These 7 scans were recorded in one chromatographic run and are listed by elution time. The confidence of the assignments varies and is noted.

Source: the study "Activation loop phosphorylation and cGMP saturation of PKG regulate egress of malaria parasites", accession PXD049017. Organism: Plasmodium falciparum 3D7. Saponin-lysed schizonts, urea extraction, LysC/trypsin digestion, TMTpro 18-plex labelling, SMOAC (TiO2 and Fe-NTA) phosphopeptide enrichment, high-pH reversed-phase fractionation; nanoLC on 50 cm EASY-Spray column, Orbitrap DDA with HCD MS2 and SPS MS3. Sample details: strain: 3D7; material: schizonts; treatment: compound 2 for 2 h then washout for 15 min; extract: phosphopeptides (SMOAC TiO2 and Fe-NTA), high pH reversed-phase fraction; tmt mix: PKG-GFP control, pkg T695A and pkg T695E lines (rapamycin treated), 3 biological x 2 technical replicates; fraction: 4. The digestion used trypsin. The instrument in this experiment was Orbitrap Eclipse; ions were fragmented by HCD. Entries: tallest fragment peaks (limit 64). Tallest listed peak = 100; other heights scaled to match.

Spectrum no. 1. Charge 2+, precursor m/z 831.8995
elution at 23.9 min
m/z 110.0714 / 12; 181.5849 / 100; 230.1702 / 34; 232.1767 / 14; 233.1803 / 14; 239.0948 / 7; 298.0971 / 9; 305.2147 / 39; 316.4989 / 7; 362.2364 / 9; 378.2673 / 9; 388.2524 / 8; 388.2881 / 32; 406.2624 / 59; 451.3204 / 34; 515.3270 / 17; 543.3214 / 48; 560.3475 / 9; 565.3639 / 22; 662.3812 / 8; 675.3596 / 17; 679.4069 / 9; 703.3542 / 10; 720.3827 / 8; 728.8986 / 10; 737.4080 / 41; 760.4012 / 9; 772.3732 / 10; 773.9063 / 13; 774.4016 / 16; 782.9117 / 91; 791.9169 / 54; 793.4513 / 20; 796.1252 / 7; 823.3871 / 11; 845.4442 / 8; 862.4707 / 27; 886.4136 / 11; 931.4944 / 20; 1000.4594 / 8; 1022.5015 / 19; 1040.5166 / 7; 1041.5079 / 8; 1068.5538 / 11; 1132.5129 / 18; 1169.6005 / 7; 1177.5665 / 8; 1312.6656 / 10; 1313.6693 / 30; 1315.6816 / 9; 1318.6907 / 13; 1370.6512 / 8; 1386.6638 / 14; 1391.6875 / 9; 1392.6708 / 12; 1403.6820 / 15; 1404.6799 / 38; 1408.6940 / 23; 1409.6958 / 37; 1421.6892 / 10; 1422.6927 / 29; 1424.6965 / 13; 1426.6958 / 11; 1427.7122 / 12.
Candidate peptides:
#1 (tmtpro)-THC(cam)S(ph)NNNK(tmtpro) (confidence 99%)
Annotation: imm(H) 110.0714, cleaved tag 305.2147, a1 378.2673, b1 406.2624, y1 451.3204, a2 515.3270, b2 543.3214, y2 565.3639, y3-NH3 662.3812, a3 675.3596, y3 679.4069, b3 703.3542, b4-H3PO4 772.3732, p-H3PO4^2 782.9117, y4 793.4513, p-NH3^2 823.3871, y5-H3PO4 862.4707, b5-H3PO4 886.4136, b6-H3PO4 1000.4594, y6-H3PO4 1022.5015

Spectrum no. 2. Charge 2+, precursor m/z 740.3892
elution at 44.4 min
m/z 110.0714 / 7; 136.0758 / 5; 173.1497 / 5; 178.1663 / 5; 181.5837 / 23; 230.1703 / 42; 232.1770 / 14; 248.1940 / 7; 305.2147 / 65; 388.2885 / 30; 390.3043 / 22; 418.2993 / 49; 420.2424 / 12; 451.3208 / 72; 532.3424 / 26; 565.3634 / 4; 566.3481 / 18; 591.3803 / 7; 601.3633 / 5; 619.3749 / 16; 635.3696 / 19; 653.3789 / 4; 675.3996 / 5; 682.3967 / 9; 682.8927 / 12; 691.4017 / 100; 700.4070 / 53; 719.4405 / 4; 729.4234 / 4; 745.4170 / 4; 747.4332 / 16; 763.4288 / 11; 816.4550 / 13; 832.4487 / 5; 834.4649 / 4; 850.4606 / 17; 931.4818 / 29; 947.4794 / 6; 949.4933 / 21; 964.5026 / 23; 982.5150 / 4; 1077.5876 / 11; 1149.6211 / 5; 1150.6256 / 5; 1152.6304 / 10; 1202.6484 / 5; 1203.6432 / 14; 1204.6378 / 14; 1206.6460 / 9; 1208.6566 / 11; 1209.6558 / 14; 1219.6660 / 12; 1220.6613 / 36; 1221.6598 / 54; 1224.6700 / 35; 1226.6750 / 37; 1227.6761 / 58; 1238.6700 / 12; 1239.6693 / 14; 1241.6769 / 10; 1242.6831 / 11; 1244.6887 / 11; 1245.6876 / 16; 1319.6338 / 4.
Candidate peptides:
#1 (tmtpro)-LNSQS(ph)DK(tmtpro) (confidence 50%)
#2 (tmtpro)-INSQS(ph)DK(tmtpro) (confidence 50%)
Annotation, taking the likeliest candidate: cleaved tag 305.2147, a1 390.3043, b1 418.2993, y1 451.3208, b2 532.3424, y2 566.3481, a3 591.3803, b3-H2O 601.3633, b3 619.3749, y3-H3PO4 635.3696, p-H3PO4^2 691.4017, a4 719.4405, b4-H2O 729.4234, b4 747.4332, y4-H3PO4 763.4288, b5-H3PO4 816.4550, y5-H3PO4 850.4606, b6-H3PO4 931.4818, y6-H3PO4 964.5026

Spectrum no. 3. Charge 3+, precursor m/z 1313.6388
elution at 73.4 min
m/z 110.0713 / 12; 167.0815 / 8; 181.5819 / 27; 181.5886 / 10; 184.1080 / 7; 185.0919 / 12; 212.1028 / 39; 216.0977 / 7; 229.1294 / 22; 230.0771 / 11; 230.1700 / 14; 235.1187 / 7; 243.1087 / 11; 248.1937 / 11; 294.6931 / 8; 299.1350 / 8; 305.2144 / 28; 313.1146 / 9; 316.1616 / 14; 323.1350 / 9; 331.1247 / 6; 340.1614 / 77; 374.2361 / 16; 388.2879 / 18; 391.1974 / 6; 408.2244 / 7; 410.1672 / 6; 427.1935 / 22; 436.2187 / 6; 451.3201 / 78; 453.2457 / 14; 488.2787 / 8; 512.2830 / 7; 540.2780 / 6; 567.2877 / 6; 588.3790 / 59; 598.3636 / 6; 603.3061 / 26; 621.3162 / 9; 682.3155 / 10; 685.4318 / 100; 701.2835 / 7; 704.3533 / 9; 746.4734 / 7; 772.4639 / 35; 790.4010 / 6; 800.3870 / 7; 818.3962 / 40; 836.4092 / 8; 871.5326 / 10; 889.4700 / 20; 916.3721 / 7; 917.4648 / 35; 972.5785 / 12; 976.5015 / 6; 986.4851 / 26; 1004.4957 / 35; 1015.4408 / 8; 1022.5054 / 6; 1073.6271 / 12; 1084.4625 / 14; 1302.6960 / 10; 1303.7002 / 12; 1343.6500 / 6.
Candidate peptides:
#1 (tmtpro)-S(ph)NDTNVSPNQINDTNVSPNQINDTTVSPHK(tmtpro) (confidence 98%)
Annotation: imm(H) 110.0713, int(SP-H2O) 167.0815, int(PN-CO) 184.1080, int(SP) 185.0919, int(PN) 212.1028, int(TN) 216.0977, int(ND) 230.0771, int(PH) 235.1187, int(NQ) 243.1087, y2^2 294.6931, int(SPN) 299.1350, cleaved tag 305.2144, int(NDT-H2O) 313.1146, int(NDT) 331.1247, int(PNQ) 340.1614, int(SPNQ) 427.1935, y1 451.3201, int(PNQI) 453.2457, b2-H3PO4 488.2787, int(PNQIN) 567.2877, y2 588.3790, b3-H3PO4 603.3061, int(PNQIND) 682.3155, y3 685.4318, b3 701.2835, b4-H3PO4 704.3533, y4 772.4639, b5-H3PO4 818.3962, y5 871.5326, b5 916.3721, b6-H3PO4 917.4648, y6 972.5785, b7-H3PO4 1004.4957, b6 1015.4408, y7 1073.6271, b7-H2O 1084.4625, y9 1302.6960, y9+i 1303.7002, b10-H3PO4 1343.6500

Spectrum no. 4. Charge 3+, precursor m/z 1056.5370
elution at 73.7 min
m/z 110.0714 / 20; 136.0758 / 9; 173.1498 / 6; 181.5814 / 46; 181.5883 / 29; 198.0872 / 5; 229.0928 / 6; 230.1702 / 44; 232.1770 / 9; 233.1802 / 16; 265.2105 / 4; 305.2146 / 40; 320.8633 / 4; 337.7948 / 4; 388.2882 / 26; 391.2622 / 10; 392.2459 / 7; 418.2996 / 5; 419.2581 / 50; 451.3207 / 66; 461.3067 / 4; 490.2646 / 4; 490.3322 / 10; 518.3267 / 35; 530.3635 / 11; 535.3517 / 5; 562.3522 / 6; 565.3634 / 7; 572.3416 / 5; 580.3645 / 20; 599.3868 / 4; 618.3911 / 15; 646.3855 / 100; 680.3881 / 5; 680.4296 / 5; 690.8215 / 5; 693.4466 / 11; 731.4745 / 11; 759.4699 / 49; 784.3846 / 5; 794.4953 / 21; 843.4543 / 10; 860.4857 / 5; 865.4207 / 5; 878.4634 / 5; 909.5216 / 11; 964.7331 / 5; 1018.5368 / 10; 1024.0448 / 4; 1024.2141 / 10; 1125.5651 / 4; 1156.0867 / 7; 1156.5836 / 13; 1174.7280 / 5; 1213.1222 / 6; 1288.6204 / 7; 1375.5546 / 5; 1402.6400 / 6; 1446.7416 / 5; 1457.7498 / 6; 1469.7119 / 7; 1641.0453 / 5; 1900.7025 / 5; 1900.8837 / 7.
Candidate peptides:
#1 (tmtpro)-NVQIPK(tmtpro)S(ph)EDNTNDDDTLEK(tmtpro) (confidence 65%)
#2 (tmtpro)-NVQIPK(tmtpro)SEDNT(ph)NDDDTLEK(tmtpro) (confidence 30%)
Annotation, taking the likeliest candidate: cleaved tag 305.2146, a1 391.2622, b1 419.2581, y1 451.3207, a2 490.3322, b2 518.3267, int(PK(tmtpro)) 530.3635, y2-H2O 562.3522, y2 580.3645, a3 618.3911, b3 646.3855, y3 693.4466, a4 731.4745, b4 759.4699, y4 794.4953, y5 909.5216, y15-H3PO4^2 1156.0867, y15-H3PO4^2+i 1156.5836

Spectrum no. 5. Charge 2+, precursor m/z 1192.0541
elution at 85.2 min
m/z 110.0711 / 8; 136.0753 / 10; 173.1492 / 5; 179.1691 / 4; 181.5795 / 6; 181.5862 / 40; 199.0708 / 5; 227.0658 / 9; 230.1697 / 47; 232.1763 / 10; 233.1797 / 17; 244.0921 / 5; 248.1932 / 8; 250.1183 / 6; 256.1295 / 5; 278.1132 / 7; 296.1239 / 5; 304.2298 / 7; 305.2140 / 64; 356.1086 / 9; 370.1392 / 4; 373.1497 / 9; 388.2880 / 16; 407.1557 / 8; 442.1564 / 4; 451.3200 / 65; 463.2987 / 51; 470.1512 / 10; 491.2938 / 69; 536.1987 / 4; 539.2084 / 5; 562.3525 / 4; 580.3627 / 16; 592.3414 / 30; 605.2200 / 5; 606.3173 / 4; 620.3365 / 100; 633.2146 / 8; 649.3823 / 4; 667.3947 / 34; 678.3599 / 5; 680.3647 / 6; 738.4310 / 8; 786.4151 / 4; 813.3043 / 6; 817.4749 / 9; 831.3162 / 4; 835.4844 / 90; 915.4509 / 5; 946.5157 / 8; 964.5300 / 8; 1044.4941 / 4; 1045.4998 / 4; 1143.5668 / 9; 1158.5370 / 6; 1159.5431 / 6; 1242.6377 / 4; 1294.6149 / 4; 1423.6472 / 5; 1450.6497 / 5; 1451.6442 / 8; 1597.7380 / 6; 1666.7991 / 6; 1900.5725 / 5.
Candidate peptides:
#1 (tmtpro)-WEPS(ph)EENYEPASEK(tmtpro) (confidence 99%)
Annotation: imm(Y) 136.0753, int(EN) 244.0921, int(NY-CO) 250.1183, int(PAS) 256.1295, int(NY) 278.1132, cleaved tag 305.2140, int(ENY) 407.1557, y1 451.3200, a1 463.2987, b1 491.2938, int(EENY) 536.1987, y2-H2O 562.3525, y2 580.3627, a2 592.3414, b2 620.3365, y3-H2O 649.3823, y3 667.3947, y4 738.4310, b4-H3PO4 786.4151, y5-H2O 817.4749, y5 835.4844, b5-H3PO4 915.4509, y6-H2O 946.5157, y6 964.5300, b6-H3PO4 1044.4941, b6-H3PO4+i 1045.4998, b7-H3PO4 1158.5370, b7-H3PO4+i 1159.5431, b9-H3PO4 1450.6497, b9-H3PO4+i 1451.6442

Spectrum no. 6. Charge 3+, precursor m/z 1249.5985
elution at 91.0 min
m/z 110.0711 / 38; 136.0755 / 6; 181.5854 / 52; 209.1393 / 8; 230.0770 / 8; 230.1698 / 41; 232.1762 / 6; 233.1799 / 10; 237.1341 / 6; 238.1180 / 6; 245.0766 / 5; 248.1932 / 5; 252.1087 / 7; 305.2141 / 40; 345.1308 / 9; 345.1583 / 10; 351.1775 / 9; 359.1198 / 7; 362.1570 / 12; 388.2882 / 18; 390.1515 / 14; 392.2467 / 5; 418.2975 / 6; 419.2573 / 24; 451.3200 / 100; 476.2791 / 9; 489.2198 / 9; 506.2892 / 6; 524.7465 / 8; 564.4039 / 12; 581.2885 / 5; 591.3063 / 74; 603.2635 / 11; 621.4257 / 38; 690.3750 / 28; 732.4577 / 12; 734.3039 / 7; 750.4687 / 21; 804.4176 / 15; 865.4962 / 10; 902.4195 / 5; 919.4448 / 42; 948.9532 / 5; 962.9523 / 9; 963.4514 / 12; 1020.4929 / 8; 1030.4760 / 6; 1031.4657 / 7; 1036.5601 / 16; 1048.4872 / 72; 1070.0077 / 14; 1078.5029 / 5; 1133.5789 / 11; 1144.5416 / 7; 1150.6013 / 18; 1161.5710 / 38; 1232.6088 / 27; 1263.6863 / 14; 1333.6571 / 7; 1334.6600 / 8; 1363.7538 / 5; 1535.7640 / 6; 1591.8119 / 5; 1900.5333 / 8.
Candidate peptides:
#1 (tmtpro)-NGDVNDEIATTTSS(ph)NHVNMVLNGNDEGIK(tmtpro) (confidence 40%)
#2 (tmtpro)-NGDVNDEIATTTS(ph)SNHVNMVLNGNDEGIK(tmtpro) (confidence 35%)
#3 (tmtpro)-NGDVNDEIATTT(ph)SSNHVNMVLNGNDEGIK(tmtpro) (confidence 10%)
#4 (tmtpro)-NGDVNDEIATT(ph)TSSNHVNMVLNGNDEGIK(tmtpro) (confidence 10%)
Annotation, taking the likeliest candidate: imm(H) 110.0711, int(HV-CO) 209.1393, int(ND) 230.0770, int(HV) 237.1341, int(DE) 245.0766, int(NH) 252.1087, cleaved tag 305.2141, int(VNM) 345.1583, int(NHV) 351.1775, int(NDE) 359.1198, b1 419.2573, y1 451.3200, b2 476.2791, y2 564.4039, b3 591.3063, y3 621.4257, b4 690.3750, y4-H2O 732.4577, y4 750.4687, b5 804.4176, y5 865.4962, b6-NH3 902.4195, b6 919.4448, a7 1020.4929, b7-H2O 1030.4760, b7-NH3 1031.4657, y7 1036.5601, b7 1048.4872, y8-NH3 1133.5789, b8-NH3 1144.5416, y8 1150.6013, b8 1161.5710, b9 1232.6088, y9 1263.6863, b10 1333.6571, b10+i 1334.6600, b12 1535.7640

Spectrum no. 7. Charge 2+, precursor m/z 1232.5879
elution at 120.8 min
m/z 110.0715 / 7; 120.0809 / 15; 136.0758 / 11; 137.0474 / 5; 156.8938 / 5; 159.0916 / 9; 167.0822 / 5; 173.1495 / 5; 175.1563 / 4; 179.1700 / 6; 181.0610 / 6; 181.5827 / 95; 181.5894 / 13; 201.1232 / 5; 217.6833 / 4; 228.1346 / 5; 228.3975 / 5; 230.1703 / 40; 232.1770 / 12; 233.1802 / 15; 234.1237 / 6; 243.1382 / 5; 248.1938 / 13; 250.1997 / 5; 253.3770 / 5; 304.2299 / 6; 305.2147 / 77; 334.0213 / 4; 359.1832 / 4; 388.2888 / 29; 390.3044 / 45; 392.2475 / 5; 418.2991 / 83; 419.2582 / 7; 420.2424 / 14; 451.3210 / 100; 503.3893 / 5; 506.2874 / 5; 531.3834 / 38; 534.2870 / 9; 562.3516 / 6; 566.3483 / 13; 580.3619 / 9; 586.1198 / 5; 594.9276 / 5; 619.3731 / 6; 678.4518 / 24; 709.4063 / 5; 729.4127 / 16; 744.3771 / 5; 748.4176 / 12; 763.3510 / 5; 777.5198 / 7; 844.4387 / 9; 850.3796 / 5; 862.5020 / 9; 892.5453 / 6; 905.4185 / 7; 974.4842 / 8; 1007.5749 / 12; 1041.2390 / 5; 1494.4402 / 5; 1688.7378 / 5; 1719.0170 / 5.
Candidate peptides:
#1 (tmtpro)-IIFVDDTTS(ph)DEDYDK(tmtpro) (confidence 40%)
#2 (tmtpro)-IIFVDDT(ph)TSDEDYDK(tmtpro) (confidence 35%)
#3 (tmtpro)-IIFVDDTT(ph)SDEDYDK(tmtpro) (confidence 20%)
Annotation, taking the likeliest candidate: imm(F) 120.0809, imm(Y) 136.0758, cleaved tag 305.2147, a1 390.3044, b1 418.2991, y1 451.3210, a2 503.3893, b2 531.3834, y2 566.3483, b3 678.4518, y3 729.4127, b4 777.5198, y4 844.4387, b5 892.5453, b6 1007.5749, y12-H3PO4 1688.7378